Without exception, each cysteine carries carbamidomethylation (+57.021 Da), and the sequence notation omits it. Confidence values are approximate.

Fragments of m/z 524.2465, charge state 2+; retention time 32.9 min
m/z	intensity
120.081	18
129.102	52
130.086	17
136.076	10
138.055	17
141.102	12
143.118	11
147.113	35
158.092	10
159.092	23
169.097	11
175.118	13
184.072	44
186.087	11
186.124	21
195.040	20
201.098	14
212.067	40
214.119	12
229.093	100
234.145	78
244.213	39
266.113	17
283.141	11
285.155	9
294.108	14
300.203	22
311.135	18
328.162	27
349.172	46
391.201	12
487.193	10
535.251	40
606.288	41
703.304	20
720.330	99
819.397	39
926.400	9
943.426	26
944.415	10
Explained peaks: y1-18 129.102, y1-17 130.086, y1 147.113, int NA-28 158.092, imm W 159.092, int NA 186.087, int NV-28 186.124, a2 201.098, b2-17 212.067, int NV 214.119, b2 229.093, y2 234.145, int VNA 285.155, b3-17 311.135, b3 328.162, y3 349.172, int NAWD 487.193, y4 535.251, y5 606.288, y6-17 703.304, y6 720.330, y7 819.397
Leading candidate: NNVNAWDSK - near certain
PTMs: none | Elemental formula: C44H66N14O16 | Explained intensity: 71% | Backbone bonds with an ion: 7 of 8 | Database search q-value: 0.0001 | Species: Entamoeba histolytica | Neutral mass: 1046.478 Da

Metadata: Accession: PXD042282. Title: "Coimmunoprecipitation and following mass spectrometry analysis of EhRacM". The specimen is from Entamoeba histolytica HM-1:IMSS. The protease here was trypsin. The peptides were measured on Orbitrap Fusion Lumos.